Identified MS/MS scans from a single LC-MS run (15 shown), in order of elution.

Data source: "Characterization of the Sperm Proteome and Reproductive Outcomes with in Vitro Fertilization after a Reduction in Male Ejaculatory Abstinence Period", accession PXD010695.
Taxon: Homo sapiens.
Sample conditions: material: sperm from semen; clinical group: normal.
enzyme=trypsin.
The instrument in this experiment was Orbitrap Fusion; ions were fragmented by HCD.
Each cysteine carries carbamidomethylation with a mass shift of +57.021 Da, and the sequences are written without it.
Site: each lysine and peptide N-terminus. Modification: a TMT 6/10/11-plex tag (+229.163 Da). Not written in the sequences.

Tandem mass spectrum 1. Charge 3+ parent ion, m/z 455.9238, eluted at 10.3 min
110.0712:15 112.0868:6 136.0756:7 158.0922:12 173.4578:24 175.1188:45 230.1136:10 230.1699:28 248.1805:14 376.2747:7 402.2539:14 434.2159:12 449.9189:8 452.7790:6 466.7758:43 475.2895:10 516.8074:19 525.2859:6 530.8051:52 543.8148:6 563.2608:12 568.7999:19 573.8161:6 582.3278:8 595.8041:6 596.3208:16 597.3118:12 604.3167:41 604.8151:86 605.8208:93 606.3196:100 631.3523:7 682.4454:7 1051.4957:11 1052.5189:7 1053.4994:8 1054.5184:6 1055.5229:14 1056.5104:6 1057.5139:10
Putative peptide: SKEEQMR [0.99]
Modifications: only the fixed ones
Monoisotopic mass: 1364.7488 Da
From protein: Hydrocephalus-inducing protein homolog (HYDIN, Q4G0P3)
Peaks accounted for: 112.0868 is immonium R-17 | 158.0922 is y1-17 | 175.1188 is y1 | 230.1699 is tag ion | 402.2539 is b3^2 | 434.2159 is y3 | 449.9189 is p-18^3 | 466.7758 is b4^2 | 525.2859 is y6^2 | 530.8051 is b5^2 | 563.2608 is y4 | 596.3208 is b6^2

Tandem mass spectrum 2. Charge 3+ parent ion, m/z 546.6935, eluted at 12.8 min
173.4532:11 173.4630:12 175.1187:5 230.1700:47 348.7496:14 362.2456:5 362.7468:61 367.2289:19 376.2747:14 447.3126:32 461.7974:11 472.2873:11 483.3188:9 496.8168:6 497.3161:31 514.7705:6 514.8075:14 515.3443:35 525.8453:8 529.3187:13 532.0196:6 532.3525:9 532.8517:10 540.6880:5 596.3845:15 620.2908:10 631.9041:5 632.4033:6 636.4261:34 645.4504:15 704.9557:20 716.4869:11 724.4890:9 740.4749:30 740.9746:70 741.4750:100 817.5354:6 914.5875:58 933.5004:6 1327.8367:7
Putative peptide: HKPTAVVAK [0.99]
Modifications: only the fixed ones
Monoisotopic mass: 1637.0597 Da
From protein: Transketolase-like protein 1 (TKTL1, P51854)
Peaks accounted for: 230.1700 is tag ion | 362.7468 is b2^2 | 367.2289 is b1 | 376.2747 is y1 | 447.3126 is y2 | 461.7974 is b4^2 | 497.3161 is b5^2 | 540.6880 is p-18^3 | 596.3845 is b7^2 | 631.9041 is b8^2 | 632.4033 is b8^2 13C | 636.4261 is y8^2 | 645.4504 is y4 | 716.4869 is y5 | 724.4890 is b2 | 817.5354 is y6 | 914.5875 is y7

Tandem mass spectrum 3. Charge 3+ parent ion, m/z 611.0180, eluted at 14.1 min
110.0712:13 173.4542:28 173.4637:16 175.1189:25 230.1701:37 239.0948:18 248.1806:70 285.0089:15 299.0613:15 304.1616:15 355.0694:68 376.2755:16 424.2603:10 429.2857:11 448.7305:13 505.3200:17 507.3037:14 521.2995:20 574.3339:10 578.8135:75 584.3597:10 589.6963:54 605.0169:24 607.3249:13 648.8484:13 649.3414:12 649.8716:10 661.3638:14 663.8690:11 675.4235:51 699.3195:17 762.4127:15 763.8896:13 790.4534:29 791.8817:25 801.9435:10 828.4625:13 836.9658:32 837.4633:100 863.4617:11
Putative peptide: KMEGHDGIEK [0.99]
Modifications: only the fixed ones
Monoisotopic mass: 1830.0278 Da
From protein: E3 ubiquitin-protein ligase DTX3L (DTX3L, Q8TDB6)
Peaks accounted for: 110.0712 is immonium H | 230.1701 is tag ion | 376.2755 is y1 | 424.2603 is b3^2 | 505.3200 is y2 | 521.2995 is b5^2 | 578.8135 is b6^2 | 605.0169 is p-18^3 | 607.3249 is b7^2 | 663.8690 is b8^2 | 675.4235 is y4 | 790.4534 is y5

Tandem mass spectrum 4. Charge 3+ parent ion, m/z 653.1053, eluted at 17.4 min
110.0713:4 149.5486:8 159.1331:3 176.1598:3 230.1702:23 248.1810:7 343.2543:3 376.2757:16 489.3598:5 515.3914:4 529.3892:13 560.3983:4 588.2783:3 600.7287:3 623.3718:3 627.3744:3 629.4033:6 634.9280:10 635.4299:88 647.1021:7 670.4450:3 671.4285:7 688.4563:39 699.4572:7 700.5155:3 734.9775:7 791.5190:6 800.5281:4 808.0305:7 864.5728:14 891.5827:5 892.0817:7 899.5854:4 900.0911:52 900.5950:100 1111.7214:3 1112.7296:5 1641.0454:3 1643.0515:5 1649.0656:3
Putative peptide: LKKPDQAIK [0.99]
Modifications: only the fixed ones
Monoisotopic mass: 1956.2907 Da
From protein: Acylamino-acid-releasing enzyme (APEH, P13798)
Peaks accounted for: 230.1702 is tag ion | 343.2543 is b1 | 376.2757 is y1 | 489.3598 is y2 | 529.3892 is b3^2 | 560.3983 is y3 | 629.4033 is y7^2 | 635.4299 is b5^2 | 647.1021 is p-18^3 | 670.4450 is y4-18 | 671.4285 is y4-17 | 688.4563 is y4 | 699.4572 is b6^2 | 700.5155 is b2 | 734.9775 is b7^2 | 791.5190 is b8^2 | 808.0305 is y8^2

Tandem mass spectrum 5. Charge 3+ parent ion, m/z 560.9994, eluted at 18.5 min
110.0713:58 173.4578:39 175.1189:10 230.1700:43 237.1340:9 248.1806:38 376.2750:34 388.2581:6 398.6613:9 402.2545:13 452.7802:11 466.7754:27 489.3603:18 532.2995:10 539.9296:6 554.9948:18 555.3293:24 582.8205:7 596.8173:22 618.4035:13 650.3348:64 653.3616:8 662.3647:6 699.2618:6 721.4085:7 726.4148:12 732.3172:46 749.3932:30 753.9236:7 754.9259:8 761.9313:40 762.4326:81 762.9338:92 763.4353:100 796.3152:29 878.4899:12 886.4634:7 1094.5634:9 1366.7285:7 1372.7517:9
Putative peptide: KSEEMELK [0.99]
Modifications: only the fixed ones
Monoisotopic mass: 1679.9736 Da
From protein: Dynein axonemal heavy chain 2 (DNAH2, Q9P225)
Peaks accounted for: 230.1700 is tag ion | 376.2750 is y1 | 402.2545 is b3^2 | 466.7754 is b4^2 | 489.3603 is y2 | 532.2995 is b5^2 | 554.9948 is p-18^3 | 555.3293 is p-17^3 | 596.8173 is b6^2 | 618.4035 is y3 | 653.3616 is b7^2 | 878.4899 is y5 | 1094.5634 is y7
Apparently also in the isolation window: AYADVHPMMM[+15.9949]DR (3+, m/z 561.26): 175.1189 is y1 | 650.3348 is b4 | 699.2618 is y5 | 796.3152 is y6 | 886.4634 is b6

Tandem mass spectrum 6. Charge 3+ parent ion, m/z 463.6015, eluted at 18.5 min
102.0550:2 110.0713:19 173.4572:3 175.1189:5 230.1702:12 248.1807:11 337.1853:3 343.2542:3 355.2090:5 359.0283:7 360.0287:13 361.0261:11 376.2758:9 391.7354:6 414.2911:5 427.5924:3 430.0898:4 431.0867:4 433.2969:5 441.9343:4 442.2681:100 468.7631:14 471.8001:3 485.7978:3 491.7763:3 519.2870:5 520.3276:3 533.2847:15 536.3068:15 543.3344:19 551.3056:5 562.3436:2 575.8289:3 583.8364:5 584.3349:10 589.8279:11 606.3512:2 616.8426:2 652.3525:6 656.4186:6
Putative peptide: LAELTGRPM[+15.9949]R [0.90]
Modifications: oxidation on M9
Monoisotopic mass: 1387.7809 Da
From protein: Lys-63-specific deubiquitinase BRCC36 (BRCC3, P46736)
Peaks accounted for: 102.0550 is immonium E | 175.1189 is y1 | 230.1702 is tag ion | 343.2542 is b1 | 355.2090 is y3-64 | 414.2911 is b2 | 442.2681 is p-64^3 | 485.7978 is b7^2 | 543.3344 is b3 | 656.4186 is b4

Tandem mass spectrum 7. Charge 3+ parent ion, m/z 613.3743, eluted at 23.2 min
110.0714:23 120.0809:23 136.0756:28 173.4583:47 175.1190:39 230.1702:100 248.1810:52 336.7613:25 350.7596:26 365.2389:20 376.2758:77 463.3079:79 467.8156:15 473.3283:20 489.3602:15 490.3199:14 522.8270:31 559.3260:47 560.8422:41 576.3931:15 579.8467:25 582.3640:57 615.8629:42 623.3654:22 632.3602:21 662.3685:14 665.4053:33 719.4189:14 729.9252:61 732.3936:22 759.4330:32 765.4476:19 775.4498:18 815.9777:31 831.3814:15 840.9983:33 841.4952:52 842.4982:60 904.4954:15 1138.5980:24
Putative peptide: KLPHELCTLIR [0.90]
Modifications: only the fixed ones
Monoisotopic mass: 1837.1014 Da
From protein: Mitochondrial-processing peptidase subunit alpha (PMPCA, Q10713)
Peaks accounted for: 110.0714 is immonium H | 175.1190 is y1 | 230.1702 is tag ion | 350.7596 is b2^2 | 467.8156 is b4^2 | 662.3685 is y5 | 719.4189 is b8^2 | 775.4498 is y6 | 904.4954 is y7 | 1138.5980 is y9

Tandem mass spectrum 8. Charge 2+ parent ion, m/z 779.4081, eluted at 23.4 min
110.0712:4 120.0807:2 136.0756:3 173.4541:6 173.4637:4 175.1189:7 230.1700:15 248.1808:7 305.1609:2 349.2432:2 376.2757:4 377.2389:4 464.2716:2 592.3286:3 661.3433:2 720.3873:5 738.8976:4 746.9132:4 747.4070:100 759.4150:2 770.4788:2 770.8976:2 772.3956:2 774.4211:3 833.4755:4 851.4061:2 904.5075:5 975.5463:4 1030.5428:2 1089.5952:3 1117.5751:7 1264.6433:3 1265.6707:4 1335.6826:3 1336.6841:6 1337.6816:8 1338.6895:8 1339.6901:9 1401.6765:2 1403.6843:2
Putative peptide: FSQQLAAGGM[+15.9949]FR [0.99]
Modifications: oxidation on M10
Monoisotopic mass: 1556.7972 Da
From protein: Piercer of microtubule wall 1 protein (PIERCE1, Q5BN46)
Peaks accounted for: 120.0807 is immonium F | 175.1189 is y1 | 230.1700 is tag ion | 305.1609 is y2-17 | 349.2432 is a1 | 377.2389 is b1 | 464.2716 is b2 | 592.3286 is b3 | 661.3433 is y7-64 | 720.3873 is b4 | 747.4070 is p-64^2 | 770.8976 is p-17^2 | 774.4211 is y8-64 | 833.4755 is b5 | 904.5075 is b6 | 975.5463 is b7 | 1030.5428 is y10-64 | 1089.5952 is b9 | 1117.5751 is y11-64

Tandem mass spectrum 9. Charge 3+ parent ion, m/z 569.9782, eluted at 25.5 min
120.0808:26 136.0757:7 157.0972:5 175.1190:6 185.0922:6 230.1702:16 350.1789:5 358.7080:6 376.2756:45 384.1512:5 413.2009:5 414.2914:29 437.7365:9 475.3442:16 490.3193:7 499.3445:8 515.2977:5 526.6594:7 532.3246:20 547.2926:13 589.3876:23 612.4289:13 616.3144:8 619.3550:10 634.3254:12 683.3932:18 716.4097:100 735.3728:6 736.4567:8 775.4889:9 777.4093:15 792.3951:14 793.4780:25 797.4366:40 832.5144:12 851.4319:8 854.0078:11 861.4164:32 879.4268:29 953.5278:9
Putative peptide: TSESTGSLPSPFLR [0.99]
Modifications: only the fixed ones
Monoisotopic mass: 1706.9042 Da
From protein: Proteasome assembly chaperone 1 (PSMG1, O95456)
Peaks accounted for: 120.0808 is immonium F | 157.0972 is int. PS-28 | 175.1190 is y1 | 185.0922 is int. PS | 230.1702 is tag ion | 358.7080 is y6^2 | 515.2977 is y4-17 | 532.3246 is y4 | 547.2926 is b3 | 616.3144 is b4-18 | 619.3550 is y5 | 634.3254 is b4 | 716.4097 is y6 | 735.3728 is b5 | 792.3951 is b6 | 851.4319 is a7 | 861.4164 is b7-18 | 879.4268 is b7

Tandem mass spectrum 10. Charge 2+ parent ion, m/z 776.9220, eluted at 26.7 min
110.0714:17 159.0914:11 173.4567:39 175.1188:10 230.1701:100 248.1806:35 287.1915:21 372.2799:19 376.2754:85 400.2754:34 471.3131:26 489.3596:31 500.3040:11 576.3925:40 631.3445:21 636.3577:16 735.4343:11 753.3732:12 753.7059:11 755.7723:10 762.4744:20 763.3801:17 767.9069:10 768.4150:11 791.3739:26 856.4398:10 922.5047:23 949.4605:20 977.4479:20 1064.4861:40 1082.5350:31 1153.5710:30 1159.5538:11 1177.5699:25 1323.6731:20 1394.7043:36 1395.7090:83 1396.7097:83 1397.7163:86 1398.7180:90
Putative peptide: GLACCWSIK [0.99]
Modifications: only the fixed ones
Monoisotopic mass: 1551.8307 Da
From protein: Dynein axonemal intermediate chain 4 (DNAI4, Q5VTH9)
Peaks accounted for: 159.0914 is immonium W | 230.1701 is tag ion | 287.1915 is b1 | 372.2799 is a2 | 376.2754 is y1 | 400.2754 is b2 | 471.3131 is b3 | 489.3596 is y2 | 576.3925 is y3 | 631.3445 is b4 | 762.4744 is y4 | 763.3801 is a5 | 768.4150 is p-17^2 | 791.3739 is b5 | 922.5047 is y5 | 949.4605 is a6 | 977.4479 is b6 | 1064.4861 is b7 | 1082.5350 is y6 | 1153.5710 is y7 | 1159.5538 is b8-18 | 1177.5699 is b8

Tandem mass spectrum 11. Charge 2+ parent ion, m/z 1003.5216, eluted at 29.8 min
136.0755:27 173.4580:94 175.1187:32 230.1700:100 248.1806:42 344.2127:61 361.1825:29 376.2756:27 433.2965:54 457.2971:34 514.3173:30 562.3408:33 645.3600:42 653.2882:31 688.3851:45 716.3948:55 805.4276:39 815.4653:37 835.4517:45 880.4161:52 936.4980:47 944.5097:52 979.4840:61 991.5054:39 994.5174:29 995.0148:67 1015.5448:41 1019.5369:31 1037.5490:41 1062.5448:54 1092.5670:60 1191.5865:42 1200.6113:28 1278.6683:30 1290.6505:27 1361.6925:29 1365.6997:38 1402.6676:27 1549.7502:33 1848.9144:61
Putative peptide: NLGMAVEAWNEEGK [0.99]
Modifications: only the fixed ones
Monoisotopic mass: 2005.0345 Da
From protein: Acetoacetyl-CoA synthetase (AACS, Q86V21)
Peaks accounted for: 230.1700 is tag ion | 344.2127 is b1 | 376.2756 is y1 | 433.2965 is y2 | 457.2971 is b2 | 514.3173 is b3 | 562.3408 is y3 | 645.3600 is b4 | 716.3948 is b5 | 805.4276 is y5 | 815.4653 is b6 | 944.5097 is b7 | 991.5054 is y6 | 994.5174 is p-18^2 | 995.0148 is p-17^2 | 1015.5448 is b8 | 1062.5448 is y7 | 1191.5865 is y8 | 1290.6505 is y9 | 1361.6925 is y10 | 1549.7502 is y12

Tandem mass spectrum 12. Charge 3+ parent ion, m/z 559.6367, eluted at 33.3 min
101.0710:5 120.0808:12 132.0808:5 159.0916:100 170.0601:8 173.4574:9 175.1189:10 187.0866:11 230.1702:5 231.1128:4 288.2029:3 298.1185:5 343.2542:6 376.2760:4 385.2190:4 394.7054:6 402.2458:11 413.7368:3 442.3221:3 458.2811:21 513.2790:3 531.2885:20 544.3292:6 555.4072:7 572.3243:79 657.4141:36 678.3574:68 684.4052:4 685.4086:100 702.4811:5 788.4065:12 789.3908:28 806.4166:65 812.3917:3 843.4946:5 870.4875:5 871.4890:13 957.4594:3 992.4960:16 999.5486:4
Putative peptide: IDNLWQFENLR [0.99]
Modifications: only the fixed ones
Monoisotopic mass: 1675.8885 Da
From protein: Dynein regulatory complex subunit 3 (DRC3, Q9H069)
Peaks accounted for: 101.0710 is immonium Q | 120.0808 is immonium F | 159.0916 is immonium W | 175.1189 is y1 | 230.1702 is tag ion | 288.2029 is y2 | 343.2542 is b1 | 385.2190 is y3-17 | 394.7054 is y6-18^2 | 402.2458 is y3 | 458.2811 is b2 | 513.2790 is y4-18 | 531.2885 is y4 | 544.3292 is a3 | 572.3243 is b3 | 657.4141 is a4 | 678.3574 is y5 | 685.4086 is b4 | 788.4065 is y6-18 | 789.3908 is y6-17 | 806.4166 is y6 | 843.4946 is a5 | 871.4890 is b5 | 992.4960 is y7 | 999.5486 is b6

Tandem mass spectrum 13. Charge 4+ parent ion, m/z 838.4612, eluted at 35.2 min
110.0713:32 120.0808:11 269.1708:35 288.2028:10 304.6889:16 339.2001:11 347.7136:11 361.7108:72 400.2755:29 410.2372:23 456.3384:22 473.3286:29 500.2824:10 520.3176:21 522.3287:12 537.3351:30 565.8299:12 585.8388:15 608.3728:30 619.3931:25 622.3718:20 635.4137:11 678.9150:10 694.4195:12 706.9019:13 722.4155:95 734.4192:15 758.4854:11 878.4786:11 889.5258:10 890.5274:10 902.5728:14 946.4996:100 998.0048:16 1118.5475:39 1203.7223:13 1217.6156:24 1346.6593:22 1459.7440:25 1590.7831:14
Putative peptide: AVHANPPTLLLPVAHMLEVGDPDDLAFLR [0.99]
Modifications: only the fixed ones
Monoisotopic mass: 3349.8060 Da
From protein: Mannosyl-oligosaccharide glucosidase (MOGS, Q13724)
Peaks accounted for: 110.0713 is immonium H | 120.0808 is immonium F | 269.1708 is b3^2 | 288.2028 is y2 | 304.6889 is b4^2 | 361.7108 is b5^2 | 400.2755 is b2 | 410.2372 is b6^2 | 500.2824 is b8-18^2 | 522.3287 is int. PPTLL | 537.3351 is b3 | 565.8299 is b9^2 | 608.3728 is b4 | 619.3931 is y5 | 622.3718 is b10^2 | 635.4137 is int. PPTLLL | 678.9150 is b11^2 | 694.4195 is a5 | 722.4155 is b5 | 734.4192 is y6 | 946.4996 is y8 | 998.0048 is y18^2 | 1118.5475 is y10 | 1217.6156 is y11 | 1346.6593 is y12 | 1459.7440 is y13 | 1590.7831 is y14

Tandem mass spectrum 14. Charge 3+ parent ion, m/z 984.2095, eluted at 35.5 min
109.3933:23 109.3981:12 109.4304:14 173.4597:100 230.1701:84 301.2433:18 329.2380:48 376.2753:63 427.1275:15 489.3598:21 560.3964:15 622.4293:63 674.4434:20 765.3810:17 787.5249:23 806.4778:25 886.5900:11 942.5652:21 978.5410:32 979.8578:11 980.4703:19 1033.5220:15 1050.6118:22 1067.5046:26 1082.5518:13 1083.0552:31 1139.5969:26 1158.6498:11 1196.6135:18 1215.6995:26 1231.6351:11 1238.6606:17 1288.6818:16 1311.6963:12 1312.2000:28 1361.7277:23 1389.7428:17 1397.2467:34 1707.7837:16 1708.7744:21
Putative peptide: VFCESGASPEEVADKVLNAIK [0.99]
Modifications: only the fixed ones
Monoisotopic mass: 2949.6090 Da
From protein: Threonine synthase-like 1 (THNSL1, Q8IYQ7)
Peaks accounted for: 230.1701 is tag ion | 301.2433 is a1 | 329.2380 is b1 | 376.2753 is y1 | 489.3598 is y2 | 560.3964 is y3 | 622.4293 is y7^2 | 674.4434 is y4 | 765.3810 is b4 | 787.5249 is y5 | 886.5900 is y6 | 942.5652 is y13^2 | 978.5410 is p-17^3 | 980.4703 is b7 | 1067.5046 is b8 | 1082.5518 is b16^2 | 1083.0552 is b16^2 13C | 1231.6351 is b19^2 | 1311.6963 is y20^2 | 1312.2000 is y20^2 13C | 1707.7837 is b14 | 1708.7744 is b14 13C

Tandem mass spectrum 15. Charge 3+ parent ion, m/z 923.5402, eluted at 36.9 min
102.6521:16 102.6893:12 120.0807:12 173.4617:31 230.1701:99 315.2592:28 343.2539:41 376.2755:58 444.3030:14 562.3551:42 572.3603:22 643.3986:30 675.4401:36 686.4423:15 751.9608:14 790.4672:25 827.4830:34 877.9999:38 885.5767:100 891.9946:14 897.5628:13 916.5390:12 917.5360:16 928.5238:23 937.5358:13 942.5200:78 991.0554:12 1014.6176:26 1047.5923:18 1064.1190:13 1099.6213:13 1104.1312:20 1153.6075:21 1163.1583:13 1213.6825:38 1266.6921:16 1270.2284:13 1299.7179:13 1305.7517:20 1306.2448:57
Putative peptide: ITGAAFFSELMKEPILWK [0.99]
Modifications: only the fixed ones
Monoisotopic mass: 2767.5955 Da
From protein: Maestro heat-like repeat-containing protein family member 2B (MROH2B, Q7Z745)
Peaks accounted for: 120.0807 is immonium F | 230.1701 is tag ion | 315.2592 is a1 | 343.2539 is b1 | 376.2755 is y1 | 444.3030 is b2 | 562.3551 is y2 | 572.3603 is b4 | 643.3986 is b5 | 675.4401 is y3 | 686.4423 is y7^2 | 751.9608 is y8^2 | 790.4672 is b6 | 877.9999 is b12^2 | 885.5767 is y5 | 916.5390 is y11^2 | 917.5360 is p-18^3 | 937.5358 is b7 | 942.5200 is b13^2 | 991.0554 is b14^2 | 1014.6176 is y6 | 1047.5923 is b15^2 | 1104.1312 is b16^2 | 1153.6075 is b9 | 1163.1583 is y16^2 | 1213.6825 is y17^2 | 1266.6921 is b10